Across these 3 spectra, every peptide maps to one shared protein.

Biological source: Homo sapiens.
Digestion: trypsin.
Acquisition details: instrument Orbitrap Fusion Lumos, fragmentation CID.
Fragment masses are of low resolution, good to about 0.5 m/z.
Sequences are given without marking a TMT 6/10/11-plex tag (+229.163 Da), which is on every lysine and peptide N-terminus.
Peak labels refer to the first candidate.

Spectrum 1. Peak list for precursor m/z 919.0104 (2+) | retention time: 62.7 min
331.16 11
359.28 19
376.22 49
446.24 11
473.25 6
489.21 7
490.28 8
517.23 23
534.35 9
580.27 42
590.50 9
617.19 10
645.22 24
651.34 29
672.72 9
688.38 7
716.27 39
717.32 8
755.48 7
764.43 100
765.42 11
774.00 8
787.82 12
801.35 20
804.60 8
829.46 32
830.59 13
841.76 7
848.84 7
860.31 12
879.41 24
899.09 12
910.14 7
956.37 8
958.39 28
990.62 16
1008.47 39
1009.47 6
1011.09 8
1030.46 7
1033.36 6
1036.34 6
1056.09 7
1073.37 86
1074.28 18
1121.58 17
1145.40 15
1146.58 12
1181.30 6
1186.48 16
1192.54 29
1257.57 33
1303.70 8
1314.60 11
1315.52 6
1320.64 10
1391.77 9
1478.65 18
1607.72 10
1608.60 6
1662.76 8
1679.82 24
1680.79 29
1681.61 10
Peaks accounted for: y1 +K 376.22, y3 +GF 580.27, y4 +A 651.34, y5 +L 764.43, y6 +D 879.41, y7 +E 1008.47, y8 +I 1121.58, y9 +A 1192.54, y10 +Q 1320.64, y11 +A 1391.77, y12 +S 1478.65, b2 +ES 446.24, b3 +A 517.23, b4 +Q 645.22, b5 +A 716.27, b6 +I 829.46, b7 +E 958.39, b8 +D 1073.37, b9 +L 1186.48, b10 +A 1257.57, b11 +G 1314.60, y10-17 1303.70, a1 331.16, a3 489.21, a4 617.19, a5 688.38, a6 801.35, b1 or y1-17 359.28, parent-18^2+ 910.14, b5 isotope 717.32, y5 isotope 765.42, b6 isotope 830.59, y7 isotope 1009.47, b8 isotope 1074.28, b11 isotope 1315.52
Peptide: ESAQAIEDLAGFK 99%

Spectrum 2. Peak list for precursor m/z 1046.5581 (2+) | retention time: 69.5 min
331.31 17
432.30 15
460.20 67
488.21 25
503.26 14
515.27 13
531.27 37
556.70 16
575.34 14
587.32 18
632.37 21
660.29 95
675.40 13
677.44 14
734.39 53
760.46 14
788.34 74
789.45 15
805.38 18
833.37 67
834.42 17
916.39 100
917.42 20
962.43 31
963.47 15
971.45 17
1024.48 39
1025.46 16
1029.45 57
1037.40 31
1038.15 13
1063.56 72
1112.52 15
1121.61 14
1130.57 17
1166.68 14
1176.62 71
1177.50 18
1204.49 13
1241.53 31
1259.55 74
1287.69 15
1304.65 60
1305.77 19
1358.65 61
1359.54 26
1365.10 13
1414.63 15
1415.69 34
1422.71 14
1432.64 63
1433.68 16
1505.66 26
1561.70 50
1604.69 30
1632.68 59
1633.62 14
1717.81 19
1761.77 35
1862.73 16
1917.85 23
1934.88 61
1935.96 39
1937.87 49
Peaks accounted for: y4 488.21, y5 +V 587.32, y6 +F 734.39, y7 +V 833.37, y8 +E 962.43, y9 +T 1063.56, y10 +I 1176.62, y11 +Q 1304.65, y12 +Q 1432.64, y13 +E 1561.70, y14 +A 1632.68, y15 +E 1761.77, b1 +T 331.31, b2 +E 460.20, b3 +A 531.27, b4 +E 660.29, b5 +Q 788.34, b6 +Q 916.39, b7 +I 1029.45, b8 +T 1130.57, b9 +E 1259.55, b10 +V 1358.65, b11 +F 1505.66, b12 +V 1604.69, b13 +L 1717.81, b15 +AE 1917.85, y11-17 1287.69, y12-18 1414.63, y12-17 1415.69, b8-18 1112.52, b9-18 1241.53, a2 432.30, a3 503.26, a4 632.37, a5 760.46, parent-18^2+ 1037.40, b5 isotope 789.45, y7 isotope 834.42, b6 isotope 917.42, y8 isotope 963.47, y10 isotope 1177.50, y11 isotope 1305.77, b10 isotope 1359.54, y12 isotope 1433.68, y14 isotope 1633.62
Peptide: TEAEQQITEVFVLAER 99%

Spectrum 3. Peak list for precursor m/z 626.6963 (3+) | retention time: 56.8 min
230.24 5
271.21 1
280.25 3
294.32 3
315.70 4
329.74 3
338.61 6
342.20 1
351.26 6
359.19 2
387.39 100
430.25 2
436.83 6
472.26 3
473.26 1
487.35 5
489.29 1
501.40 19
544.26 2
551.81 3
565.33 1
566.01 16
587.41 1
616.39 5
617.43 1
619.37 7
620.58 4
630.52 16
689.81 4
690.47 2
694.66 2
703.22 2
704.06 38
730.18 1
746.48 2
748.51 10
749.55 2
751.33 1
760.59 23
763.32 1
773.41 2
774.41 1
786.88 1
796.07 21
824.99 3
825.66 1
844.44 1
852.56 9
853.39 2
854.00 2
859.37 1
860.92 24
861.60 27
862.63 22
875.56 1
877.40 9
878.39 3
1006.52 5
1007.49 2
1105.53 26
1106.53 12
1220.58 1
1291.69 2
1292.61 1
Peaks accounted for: y3 +ALR 359.19, y4 +L 472.26, y5 +F 619.37, y6 +E 748.51, y7 +E 877.40, y8 +E 1006.52, y9 +V 1105.53, y10 +D 1220.58, b1 +K 587.41, b1^2+ 294.32, b2^2+ +A 329.74, b3 +D 773.41, b3^2+ 387.39, b4^2+ +V 436.83, b5^2+ +E 501.40, b6^2+ +E 566.01, b8^2+ +EF 704.06, b9^2+ +L 760.59, b10^2+ +A 796.07, b11^2+ +L 852.56, y7-18^2+ 430.25, b7^2+ or a2 630.52, y4 isotope 473.26, y6 isotope 749.55, b3 isotope 774.41, y7 isotope 878.39, y8 isotope 1007.49, y9 isotope 1106.53
Peptide: KADVEEEFLALR 99%

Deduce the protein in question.
Proliferation marker protein Ki-67 (MKI67, P46013).